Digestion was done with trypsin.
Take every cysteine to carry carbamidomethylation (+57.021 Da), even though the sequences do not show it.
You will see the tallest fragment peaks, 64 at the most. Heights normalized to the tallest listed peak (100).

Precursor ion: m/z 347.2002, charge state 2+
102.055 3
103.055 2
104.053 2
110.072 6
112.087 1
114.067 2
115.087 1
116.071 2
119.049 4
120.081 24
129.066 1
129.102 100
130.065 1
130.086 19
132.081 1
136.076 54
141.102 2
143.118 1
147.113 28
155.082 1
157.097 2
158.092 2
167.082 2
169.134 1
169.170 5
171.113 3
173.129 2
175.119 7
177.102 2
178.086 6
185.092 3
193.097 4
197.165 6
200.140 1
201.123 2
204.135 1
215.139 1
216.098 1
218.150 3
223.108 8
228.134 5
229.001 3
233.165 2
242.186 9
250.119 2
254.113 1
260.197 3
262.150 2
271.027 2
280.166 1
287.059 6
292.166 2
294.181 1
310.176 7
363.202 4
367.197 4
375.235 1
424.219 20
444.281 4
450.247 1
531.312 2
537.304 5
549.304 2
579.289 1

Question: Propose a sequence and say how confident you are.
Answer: VGLGGYK (fairly confident, 95%)

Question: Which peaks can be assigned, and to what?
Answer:
mz,ion
147.11,y_1
310.18,y_2
367.20,y_3
424.22,y_4
537.30,y_5
157.10,b_2
130.09,y_1-NH3
292.17,y_2-H2O
129.10,a_2
242.19,a_3
143.12,GL-CO internal
171.11,GL internal
228.13,GLG internal
136.08,immonium Y

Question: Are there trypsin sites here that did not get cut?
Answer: Zero missed sites.